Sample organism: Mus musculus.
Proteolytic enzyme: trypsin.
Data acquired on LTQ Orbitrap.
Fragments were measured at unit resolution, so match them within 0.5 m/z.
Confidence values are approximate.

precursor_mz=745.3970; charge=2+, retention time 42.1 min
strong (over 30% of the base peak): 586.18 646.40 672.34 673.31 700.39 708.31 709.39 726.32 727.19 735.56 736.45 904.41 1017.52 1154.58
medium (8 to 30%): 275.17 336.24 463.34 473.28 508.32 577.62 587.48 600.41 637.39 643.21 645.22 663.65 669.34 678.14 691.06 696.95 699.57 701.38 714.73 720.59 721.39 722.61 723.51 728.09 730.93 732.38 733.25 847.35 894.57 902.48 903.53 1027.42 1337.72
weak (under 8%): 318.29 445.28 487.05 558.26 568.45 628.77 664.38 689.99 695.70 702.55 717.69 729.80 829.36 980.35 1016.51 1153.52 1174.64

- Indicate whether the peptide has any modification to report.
  Yes, list a heavy SILAC label on K13.

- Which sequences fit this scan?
  VVHHLGPATDFYK(+6) [99%]

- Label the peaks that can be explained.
  b3-H2O = 318.29, b3 = 336.24, y3 = 463.34, b4 = 473.28, a5 = 558.26, b5 = 586.18, y11-H2O++ = 637.39, b6 = 643.21, y11++ = 646.40, b12++ = 669.34, y12++ = 695.70, y6-H2O = 732.38, p-H2O++ = 736.45, y7-H2O = 829.36, y7 = 847.35, y8 = 904.41, y9 = 1017.52, b10 = 1027.42, y10 = 1154.58, b11 = 1174.64, b12 = 1337.72

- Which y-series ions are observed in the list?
  y3, y7, y8, y9, y10, y11 and y12.

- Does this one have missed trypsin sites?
  The peptide contains none.

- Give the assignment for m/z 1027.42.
  The peak at m/z 1027.42 is the ion b10, which here means the first 10 residues (VVHHLGPATD), charge 1+.

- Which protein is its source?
  SEC24 homolog B, COPII coat complex component (Sec24b, Q80ZX0), residues 820 to 832.